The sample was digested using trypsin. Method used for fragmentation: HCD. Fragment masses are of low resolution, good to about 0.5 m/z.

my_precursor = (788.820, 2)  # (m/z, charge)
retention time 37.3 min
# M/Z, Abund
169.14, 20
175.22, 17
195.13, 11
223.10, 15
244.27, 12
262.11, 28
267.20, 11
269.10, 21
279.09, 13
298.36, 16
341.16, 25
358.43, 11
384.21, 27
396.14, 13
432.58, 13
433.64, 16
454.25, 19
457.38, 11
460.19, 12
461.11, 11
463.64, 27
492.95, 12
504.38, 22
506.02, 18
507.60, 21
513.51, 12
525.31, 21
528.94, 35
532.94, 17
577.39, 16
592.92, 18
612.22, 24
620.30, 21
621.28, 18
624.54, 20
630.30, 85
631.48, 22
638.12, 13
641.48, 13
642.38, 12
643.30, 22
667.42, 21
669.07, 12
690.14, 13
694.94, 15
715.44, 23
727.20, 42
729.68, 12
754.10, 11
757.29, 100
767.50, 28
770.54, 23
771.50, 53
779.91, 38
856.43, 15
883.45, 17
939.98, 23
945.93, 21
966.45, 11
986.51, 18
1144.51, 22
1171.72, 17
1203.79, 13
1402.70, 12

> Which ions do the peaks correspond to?
  175.22 y1
  269.10 b3-NH3
  384.21 y7²⁺
  612.22 y6-H2O
  630.30 y6
  631.48 y6 iso1
  690.14 y12²⁺
  767.50 y7
  779.91 p-H2O²⁺
  1144.51 y10
  1402.70 b13

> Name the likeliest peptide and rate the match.
[-17.0265]-QSSM[+15.9949]FDDHPASAER
Probability: 98%

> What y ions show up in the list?
y1, y6, y7, y10 and y12.

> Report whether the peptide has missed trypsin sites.
None were missed.